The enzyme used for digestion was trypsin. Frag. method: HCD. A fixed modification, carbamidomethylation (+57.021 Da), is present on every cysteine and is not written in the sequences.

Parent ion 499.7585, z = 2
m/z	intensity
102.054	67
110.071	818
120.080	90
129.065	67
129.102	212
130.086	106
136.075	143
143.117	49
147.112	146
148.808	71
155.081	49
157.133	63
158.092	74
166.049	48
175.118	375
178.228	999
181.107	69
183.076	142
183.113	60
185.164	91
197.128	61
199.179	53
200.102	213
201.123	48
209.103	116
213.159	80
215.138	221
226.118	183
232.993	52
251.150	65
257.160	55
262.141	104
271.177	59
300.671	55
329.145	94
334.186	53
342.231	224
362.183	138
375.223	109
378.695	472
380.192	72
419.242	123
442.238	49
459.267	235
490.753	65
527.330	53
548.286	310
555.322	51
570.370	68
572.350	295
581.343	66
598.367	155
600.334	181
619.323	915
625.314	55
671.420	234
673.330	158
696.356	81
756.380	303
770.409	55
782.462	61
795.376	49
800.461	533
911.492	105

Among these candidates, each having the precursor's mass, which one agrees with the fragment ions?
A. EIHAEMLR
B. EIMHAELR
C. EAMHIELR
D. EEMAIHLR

It is A, EIHAEMLR. b and y ions matched in the spectrum: 8 for A, 3 for B, 1 for C and 1 for D.

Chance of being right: 98%
Fragment assignments: 102.054: a1; 110.071: imm(H); 158.092: y1-NH3; 175.118: y1; 181.107: int(HA-CO); 209.103: int(HA); 215.138: a2; 226.118: b4^2; 251.150: int(IH); 271.177: y2-NH3; 362.183: b3-H2O; 378.695: y6^2; 380.192: b3; 419.242: y3; 490.753: precursor-H2O^2; 548.286: y4; 619.323: y5; 756.380: y6